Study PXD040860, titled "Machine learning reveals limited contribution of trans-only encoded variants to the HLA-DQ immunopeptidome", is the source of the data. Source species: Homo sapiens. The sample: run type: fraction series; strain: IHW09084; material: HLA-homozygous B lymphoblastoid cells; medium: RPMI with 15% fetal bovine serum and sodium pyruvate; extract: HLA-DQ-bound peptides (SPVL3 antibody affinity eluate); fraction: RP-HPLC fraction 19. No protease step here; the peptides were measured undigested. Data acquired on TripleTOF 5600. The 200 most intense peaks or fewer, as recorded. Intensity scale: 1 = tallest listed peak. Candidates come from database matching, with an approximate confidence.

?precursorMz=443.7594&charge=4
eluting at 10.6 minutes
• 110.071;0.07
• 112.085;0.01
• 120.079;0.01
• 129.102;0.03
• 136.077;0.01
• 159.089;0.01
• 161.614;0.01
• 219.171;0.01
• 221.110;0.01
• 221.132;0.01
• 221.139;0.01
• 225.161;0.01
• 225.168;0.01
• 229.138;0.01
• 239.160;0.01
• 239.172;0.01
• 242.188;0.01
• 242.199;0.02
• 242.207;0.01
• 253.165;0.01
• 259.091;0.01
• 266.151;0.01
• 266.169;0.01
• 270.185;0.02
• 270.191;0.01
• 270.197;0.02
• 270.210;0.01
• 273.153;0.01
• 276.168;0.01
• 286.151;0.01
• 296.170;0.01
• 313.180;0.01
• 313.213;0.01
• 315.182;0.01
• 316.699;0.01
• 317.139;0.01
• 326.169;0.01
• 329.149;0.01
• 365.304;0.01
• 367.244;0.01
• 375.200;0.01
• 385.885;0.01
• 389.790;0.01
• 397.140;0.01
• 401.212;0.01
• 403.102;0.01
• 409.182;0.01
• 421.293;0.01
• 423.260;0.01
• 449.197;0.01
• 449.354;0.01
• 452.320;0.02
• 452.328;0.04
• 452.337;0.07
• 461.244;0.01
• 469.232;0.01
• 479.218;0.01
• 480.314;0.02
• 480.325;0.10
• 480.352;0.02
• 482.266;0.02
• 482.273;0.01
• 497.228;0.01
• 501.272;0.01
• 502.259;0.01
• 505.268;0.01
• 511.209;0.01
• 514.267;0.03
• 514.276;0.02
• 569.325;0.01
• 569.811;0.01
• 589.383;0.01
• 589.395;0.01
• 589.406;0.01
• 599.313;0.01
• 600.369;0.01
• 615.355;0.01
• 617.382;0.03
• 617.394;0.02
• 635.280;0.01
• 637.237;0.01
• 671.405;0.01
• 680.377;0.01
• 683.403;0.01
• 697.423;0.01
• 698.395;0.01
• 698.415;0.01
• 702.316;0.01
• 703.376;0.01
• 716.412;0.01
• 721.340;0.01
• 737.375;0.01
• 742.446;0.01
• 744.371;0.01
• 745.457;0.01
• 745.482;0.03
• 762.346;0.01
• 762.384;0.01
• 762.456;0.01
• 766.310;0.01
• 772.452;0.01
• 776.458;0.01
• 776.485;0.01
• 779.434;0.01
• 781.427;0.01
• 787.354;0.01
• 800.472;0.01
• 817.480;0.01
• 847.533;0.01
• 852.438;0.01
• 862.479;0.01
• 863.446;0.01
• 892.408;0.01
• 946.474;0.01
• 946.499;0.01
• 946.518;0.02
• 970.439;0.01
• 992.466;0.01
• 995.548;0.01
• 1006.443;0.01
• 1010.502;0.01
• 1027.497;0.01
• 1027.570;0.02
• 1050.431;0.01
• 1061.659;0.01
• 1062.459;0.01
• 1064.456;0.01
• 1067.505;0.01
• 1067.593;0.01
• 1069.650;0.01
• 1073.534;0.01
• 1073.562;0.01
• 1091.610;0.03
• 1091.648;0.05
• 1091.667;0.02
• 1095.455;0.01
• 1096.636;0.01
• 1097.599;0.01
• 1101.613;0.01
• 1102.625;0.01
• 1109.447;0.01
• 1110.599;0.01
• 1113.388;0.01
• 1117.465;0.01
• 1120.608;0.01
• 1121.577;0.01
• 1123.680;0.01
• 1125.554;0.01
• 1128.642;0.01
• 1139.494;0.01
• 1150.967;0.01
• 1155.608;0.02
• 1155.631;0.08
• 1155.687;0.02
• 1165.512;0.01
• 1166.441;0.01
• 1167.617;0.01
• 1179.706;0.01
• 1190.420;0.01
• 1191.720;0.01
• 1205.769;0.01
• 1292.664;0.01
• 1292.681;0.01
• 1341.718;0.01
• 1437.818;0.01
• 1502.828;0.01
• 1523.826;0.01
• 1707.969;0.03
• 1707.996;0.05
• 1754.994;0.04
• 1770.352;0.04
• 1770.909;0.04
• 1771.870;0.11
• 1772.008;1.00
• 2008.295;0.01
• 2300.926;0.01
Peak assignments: 110.071 (imm H); 112.085 (imm R-NH3); 120.079 (imm F); 242.199 (a2+); 253.165 (b2-NH3+); 270.191 (b2+); 367.244 (b3+); 385.885 (y9+++); 480.325 (b4+); 482.273 (y8-CH4SO++); 505.268 (y8-H2O++); 514.267 (y8++); 569.811 (y9-NH3++); 600.369 (b5-NH3+); 617.394 (b5+); 703.376 (y11++); 745.482 (b6+); 762.384 (y6-NH3+); 863.446 (y7-NH3+); 1010.502 (y8-NH3+); 1155.631 (y9+); 1292.681 (y10+); 1502.828 (y12+); 1772.008 (precursor+)
Plausible peptides: {"RIPLHKFTSIRRTM(ox)": "90%"}
Modifications: oxidation on M14
Precursor mass error: +2.6 ppm
Explained intensity: 52%
Bond coverage: 5 of 13
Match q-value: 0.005
Species: Homo sapiens
Measured neutral mass: 1771.008 Da